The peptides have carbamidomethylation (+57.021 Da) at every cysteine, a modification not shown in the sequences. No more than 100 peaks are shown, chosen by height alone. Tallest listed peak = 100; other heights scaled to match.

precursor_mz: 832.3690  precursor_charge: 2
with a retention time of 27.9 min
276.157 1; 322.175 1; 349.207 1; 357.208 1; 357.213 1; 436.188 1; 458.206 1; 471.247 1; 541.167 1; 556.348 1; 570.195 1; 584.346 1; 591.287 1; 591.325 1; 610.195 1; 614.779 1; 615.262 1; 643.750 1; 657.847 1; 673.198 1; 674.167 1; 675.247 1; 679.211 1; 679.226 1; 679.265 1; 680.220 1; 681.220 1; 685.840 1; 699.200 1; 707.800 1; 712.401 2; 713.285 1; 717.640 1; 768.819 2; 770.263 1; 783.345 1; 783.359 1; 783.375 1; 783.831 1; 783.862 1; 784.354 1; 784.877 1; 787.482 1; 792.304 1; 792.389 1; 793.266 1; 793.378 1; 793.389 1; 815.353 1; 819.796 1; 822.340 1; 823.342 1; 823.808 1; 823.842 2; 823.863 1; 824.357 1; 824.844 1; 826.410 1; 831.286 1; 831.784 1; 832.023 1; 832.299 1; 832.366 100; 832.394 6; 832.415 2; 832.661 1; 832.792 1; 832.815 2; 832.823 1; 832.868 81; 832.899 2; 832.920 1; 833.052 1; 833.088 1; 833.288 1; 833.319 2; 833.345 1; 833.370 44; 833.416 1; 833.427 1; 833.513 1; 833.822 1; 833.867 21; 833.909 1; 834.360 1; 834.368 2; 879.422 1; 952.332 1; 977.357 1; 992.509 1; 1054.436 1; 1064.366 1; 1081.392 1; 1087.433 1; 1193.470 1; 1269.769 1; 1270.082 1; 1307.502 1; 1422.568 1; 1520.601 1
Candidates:
1. KLDNLQCLY(+79.97)CEK (high)
Mods: phosphorylation on Y9; Molecular formula: C67H111N18O25PS2; Mass error: +5.3 ppm; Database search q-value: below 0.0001; Protein's organism: Homo sapiens; Neutral mass: 1662.723 Da; Order not shown by the fragments: K1-L2, E11-K12
Ion assignments:
* 276.157 = y2+
* 357.213 = b3+
* 436.188 = y3+
* 471.247 = b4+
* 556.348 = a5+
* 584.346 = b5+
* 614.779 = b9++
* 679.211 = y4+
* 712.401 = b6+
* 783.375 = prec-H3PO4++
* 792.304 = y5+
* 823.842 = prec-NH3++
* 832.366 = prec++
* 952.332 = y6+
* 1193.470 = y8+
* 1307.502 = y9+
* 1422.568 = y10+

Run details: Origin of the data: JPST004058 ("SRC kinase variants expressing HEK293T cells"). Species sampled: Homo sapiens. Conditions of this sample: strain: HEK293T; material: cell lysate; extract: TiO2 phosphopeptide enrichment. Proteins were digested with trypsin.